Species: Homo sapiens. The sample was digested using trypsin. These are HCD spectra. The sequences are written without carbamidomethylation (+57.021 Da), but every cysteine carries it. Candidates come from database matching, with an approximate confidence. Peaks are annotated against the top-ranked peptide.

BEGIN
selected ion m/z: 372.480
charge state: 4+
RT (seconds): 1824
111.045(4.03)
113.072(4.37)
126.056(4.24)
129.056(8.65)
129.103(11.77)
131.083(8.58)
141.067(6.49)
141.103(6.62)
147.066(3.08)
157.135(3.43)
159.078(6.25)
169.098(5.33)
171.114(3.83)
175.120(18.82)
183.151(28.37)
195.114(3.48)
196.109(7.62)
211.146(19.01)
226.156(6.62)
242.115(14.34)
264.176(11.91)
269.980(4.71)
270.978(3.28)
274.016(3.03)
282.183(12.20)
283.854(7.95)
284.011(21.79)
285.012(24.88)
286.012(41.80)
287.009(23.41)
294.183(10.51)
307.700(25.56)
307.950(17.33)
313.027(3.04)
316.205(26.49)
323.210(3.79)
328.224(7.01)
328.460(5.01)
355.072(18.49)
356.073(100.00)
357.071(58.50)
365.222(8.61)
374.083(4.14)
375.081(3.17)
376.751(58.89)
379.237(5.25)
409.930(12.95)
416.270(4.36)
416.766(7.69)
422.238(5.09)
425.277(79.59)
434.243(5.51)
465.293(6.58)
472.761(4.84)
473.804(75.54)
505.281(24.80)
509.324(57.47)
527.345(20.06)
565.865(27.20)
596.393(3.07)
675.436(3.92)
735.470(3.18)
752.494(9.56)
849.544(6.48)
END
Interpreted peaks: 425.277 y(7)++, 473.804 y(8)++, 376.751 y(6)++, 509.324 y(9)++, 183.151 internal PL-CO, 565.865 y(10)++, 316.205 y(8)+++, 307.700 y(11)++++, 527.345 y(4), 211.146 internal PL, 175.120 y(1), 307.950 y(11)++++ isotope, 242.115 b(3)-H2O, 409.930 y(11)+++, 282.183 internal PLA, 264.176 y(4)++, 752.494 y(6), 131.083 a(2), 283.854 y(7)+++, 416.766 y(7)-NH3++, 328.224 y(5)++, 141.103 internal AP-CO, 226.156 internal PK, 465.293 y(8)-NH3++, 141.067 b(2)-H2O, 849.544 y(7), 159.078 b(2), 169.098 internal AP, 379.237 internal PLAP, 675.436 internal PPKPVR, 323.210 internal PPK, 195.114 internal PP, 735.470 y(6)-NH3
Interpretation: GTTPLAPPPKPVRR
Assignment confidence: confident
Protein match: RalBP1-associated Eps domain-containing protein 1 (REPS1, Q96D71)
Precursor neutral mass: 1485.891 Da